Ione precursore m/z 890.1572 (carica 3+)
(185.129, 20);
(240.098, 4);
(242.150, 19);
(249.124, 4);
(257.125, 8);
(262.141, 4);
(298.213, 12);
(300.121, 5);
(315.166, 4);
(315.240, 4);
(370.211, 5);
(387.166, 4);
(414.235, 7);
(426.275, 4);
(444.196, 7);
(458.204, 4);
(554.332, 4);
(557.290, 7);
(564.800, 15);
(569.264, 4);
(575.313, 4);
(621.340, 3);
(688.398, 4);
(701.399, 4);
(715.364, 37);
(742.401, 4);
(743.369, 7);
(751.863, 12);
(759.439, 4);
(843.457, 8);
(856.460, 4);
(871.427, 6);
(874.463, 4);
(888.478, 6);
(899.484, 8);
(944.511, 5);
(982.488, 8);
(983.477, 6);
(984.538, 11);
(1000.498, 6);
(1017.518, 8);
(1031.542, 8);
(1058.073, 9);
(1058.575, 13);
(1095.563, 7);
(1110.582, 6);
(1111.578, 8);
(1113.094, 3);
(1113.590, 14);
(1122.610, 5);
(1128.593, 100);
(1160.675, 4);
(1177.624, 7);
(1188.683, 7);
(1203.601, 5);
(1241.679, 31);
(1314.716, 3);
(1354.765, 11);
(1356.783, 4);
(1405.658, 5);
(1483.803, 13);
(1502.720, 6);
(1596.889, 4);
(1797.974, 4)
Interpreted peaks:
262.14 → y2
715.36 → y6
843.46 → y7
944.51 → y8
1031.54 → y9
1128.59 → y10
564.80 → y10(2+)
1241.68 → y11
621.34 → y11(2+)
1354.77 → y12
1483.80 → y13
742.40 → y13(2+)
1596.89 → y14
1797.97 → y16
899.48 → y16(2+)
984.54 → y18(2+)
1058.07 → y19(2+)
185.13 → b2
298.21 → b3
426.28 → b4
554.33 → b5
701.40 → b6
1314.72 → b12
1110.58 → y10-H2O
1113.09 → y20-H2O(2+)
1113.59 → y20-NH3(2+)
1177.62 → y21-NH3(2+)
242.15 → internal-LQ
257.13 → internal-QQ
315.17 → internal-LSN
370.21 → internal-LQQ
414.24 → internal-PSTK
1058.58 → y19(2+) iso1
1111.58 → y10-H2O iso1
Sequences that fit:
#1 ALLQQFGLSNLEILPSTKPENLDK - 0.99
Mods: none; Monoisotopic mass: 2667.4483 Da; Mass error: +0.5 ppm; Protein: Maf-like protein (FUG_LOCUS541866, A0A2H3HKL5); Residues: 57-80; Measured neutral mass: 2667.450 Da; Order not shown by the fragments: A1-L2, G7-L8, S9-N10, P19-L22, D23-K24

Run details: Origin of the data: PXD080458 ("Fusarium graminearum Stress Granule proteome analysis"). Sample origin: Fusarium graminearum. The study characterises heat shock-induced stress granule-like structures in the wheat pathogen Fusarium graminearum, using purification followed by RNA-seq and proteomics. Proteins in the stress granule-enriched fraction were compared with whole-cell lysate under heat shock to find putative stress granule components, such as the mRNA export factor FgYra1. The sample: extract: stress granule-enriched fraction. Protease used: trypsin. Spectra from Q Exactive.